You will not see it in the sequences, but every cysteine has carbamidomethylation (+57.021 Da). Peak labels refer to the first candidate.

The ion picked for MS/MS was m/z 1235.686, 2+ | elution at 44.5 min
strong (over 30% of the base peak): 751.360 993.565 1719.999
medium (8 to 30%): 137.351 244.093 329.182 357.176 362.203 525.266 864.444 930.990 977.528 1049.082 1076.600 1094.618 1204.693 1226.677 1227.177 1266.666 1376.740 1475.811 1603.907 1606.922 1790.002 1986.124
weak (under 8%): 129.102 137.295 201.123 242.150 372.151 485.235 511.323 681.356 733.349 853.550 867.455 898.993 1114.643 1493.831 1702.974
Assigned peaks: y1-H2O 129.102; int IQ 242.150; b3 244.093; a4 329.182; b4 357.176; y4 362.203; b5 485.235; int PVSVK 511.323; y5 525.266; b7 681.356; y7-H2O 733.349; y7 751.360; y8 864.444; b9 867.455; y9 977.528; y19²⁺ 993.565; y20-NH3²⁺ 1049.082; y10 1076.600; b11 1094.618; y11 1204.693; precursor-H2O²⁺ 1226.677; precursor-NH3²⁺ 1227.177; b13 1266.666; y13 1376.740; y14 1475.811; b15 1493.831; y15 1603.907; b16 1606.922; y16 1702.974; b17 1719.999; y17 1790.002; y19 1986.124
Assignment: GGEIQPVSVKVGDKVLLPEYGGTK
Conf.: 0.99
PTMs: none | Calculated mass: 2469.3479 Da | Species: Homo sapiens | Observed mass: 2469.357 Da

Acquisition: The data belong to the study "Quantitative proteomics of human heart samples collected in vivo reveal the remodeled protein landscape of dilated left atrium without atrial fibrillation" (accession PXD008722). Sampled organism(s): Homo sapiens. The protease here was trypsin. The measurements used Q Exactive as the mass spectrometer and HCD for fragmentation.